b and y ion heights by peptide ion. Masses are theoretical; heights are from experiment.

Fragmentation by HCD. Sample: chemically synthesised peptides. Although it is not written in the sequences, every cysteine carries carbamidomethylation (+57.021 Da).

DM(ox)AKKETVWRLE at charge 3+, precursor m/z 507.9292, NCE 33
148.060 <8%> "y1"
261.145 <2%> "y2"
263.070 <14%> "b2"
302.166 <2%> "y4++"
334.107 <4%> "b3"
351.700 <3%> "y5++"
360.173 <4%> "b6++"
410.697 <4%> "b7++"
417.246 <14%> "y3"
460.231 <2%> "b8++"
530.793 <10%> "y8++"
590.297 <3%> "b5"
594.840 <9%> "y9++"
603.325 <100%> "y4"
630.359 <27%> "y10++"
702.393 <24%> "y5"
719.339 <3%> "b6"
803.441 <16%> "y6"
820.387 <2%> "b7"
932.484 <7%> "y7"
1060.579 <4%> "y8"

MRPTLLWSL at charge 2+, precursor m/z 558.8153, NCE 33
132.102 <24%> "y1"
219.134 <51%> "y2"
288.149 <8%> "b2"
300.170 <4%> "b5++"
356.712 <3%> "b6++"
449.752 <4%> "b7++"
486.249 <3%> "b4"
599.333 <23%> "b5"
712.417 <100%> "b6"
898.497 <60%> "b7"
985.529 <13%> "b8"

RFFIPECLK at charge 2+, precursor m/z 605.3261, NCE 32
147.113 <65%> "y1"
260.197 <34%> "y2"
304.177 <3%> "b2"
331.195 <9%> "b5++"
395.716 <6%> "b6++"
420.228 <34%> "y3"
451.245 <12%> "b3"
475.731 <2%> "b7++"
549.270 <4%> "y4"
564.329 <100%> "b4"
646.323 <47%> "y5"
661.382 <2%> "b5"
759.407 <3%> "y6"
790.425 <55%> "b6"
906.475 <4%> "y7"
950.455 <35%> "b7"
1053.544 <4%> "y8"
1063.539 <19%> "b8"